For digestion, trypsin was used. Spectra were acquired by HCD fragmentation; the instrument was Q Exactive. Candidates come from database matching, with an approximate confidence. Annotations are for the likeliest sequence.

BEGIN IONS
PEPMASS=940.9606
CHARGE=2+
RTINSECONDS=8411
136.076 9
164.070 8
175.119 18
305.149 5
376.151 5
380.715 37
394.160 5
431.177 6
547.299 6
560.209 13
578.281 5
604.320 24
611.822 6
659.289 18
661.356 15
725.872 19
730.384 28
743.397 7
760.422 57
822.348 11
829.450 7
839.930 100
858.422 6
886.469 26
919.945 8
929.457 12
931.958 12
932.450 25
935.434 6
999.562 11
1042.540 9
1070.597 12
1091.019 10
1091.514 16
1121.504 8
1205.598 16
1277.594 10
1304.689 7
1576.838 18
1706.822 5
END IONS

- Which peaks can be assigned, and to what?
  175.119 y_1+; 604.320 y_5+; 760.422 y_6+; 611.822 y_10++; 661.356 y_11++; 725.872 y_12++; 839.930 y_14++; 431.177 b_4+; 659.289 b_6+; 822.348 b_7+; 935.434 b_8+; 1121.504 b_10+; 1277.594 b_11+; 1706.822 b_15+; 743.397 y_6-NH3+; 858.422 y_7-NH3+; 929.457 y_8-NH3+; 1042.540 y_9-NH3+; 1205.598 y_10-NH3+; 1304.689 y_11-NH3+; 931.958 precursor-H2O++; 932.450 precursor-NH3++; 136.076 Imm-Y

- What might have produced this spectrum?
  SDVEEVYLADRPANFR
Probability correct: 99%
Other possibilities: none found